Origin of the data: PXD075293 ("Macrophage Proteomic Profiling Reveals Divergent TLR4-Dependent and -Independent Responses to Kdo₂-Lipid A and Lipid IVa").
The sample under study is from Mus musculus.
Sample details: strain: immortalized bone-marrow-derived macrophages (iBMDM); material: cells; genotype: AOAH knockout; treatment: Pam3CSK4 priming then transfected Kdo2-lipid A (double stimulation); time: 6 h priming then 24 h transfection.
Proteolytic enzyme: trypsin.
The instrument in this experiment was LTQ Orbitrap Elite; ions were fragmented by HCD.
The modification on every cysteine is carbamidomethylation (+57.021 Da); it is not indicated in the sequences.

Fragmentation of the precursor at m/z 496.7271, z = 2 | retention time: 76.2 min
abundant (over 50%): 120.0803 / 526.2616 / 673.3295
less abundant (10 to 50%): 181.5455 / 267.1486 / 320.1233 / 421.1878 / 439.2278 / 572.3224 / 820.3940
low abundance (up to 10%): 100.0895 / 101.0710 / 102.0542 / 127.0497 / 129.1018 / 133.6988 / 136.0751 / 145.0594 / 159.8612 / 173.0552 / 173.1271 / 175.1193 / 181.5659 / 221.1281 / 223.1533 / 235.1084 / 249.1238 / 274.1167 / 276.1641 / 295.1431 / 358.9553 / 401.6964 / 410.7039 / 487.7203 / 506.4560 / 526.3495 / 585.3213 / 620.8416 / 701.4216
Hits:
#1 GDFFSYTR, 99%
Formula: C46H61N11O14
Monoisotopic mass: 991.4399 Da
Precursor error: -0.3 ppm
Observed mass: 991.440 Da
Labelled peaks: {"526.2616": "y4", "120.0803": "immonium F", "673.3295": "y5", "320.1233": "b3", "267.1486": "internal-FF-28", "439.2278": "y3", "820.3940": "y6", "487.7203": "prec-18^2+", "401.6964": "y6-18^2+", "295.1431": "internal-FF", "173.0552": "b2", "136.0751": "immonium Y", "175.1193": "y1", "410.7039": "y6^2+", "235.1084": "internal-FS", "276.1641": "y2", "145.0594": "a2"}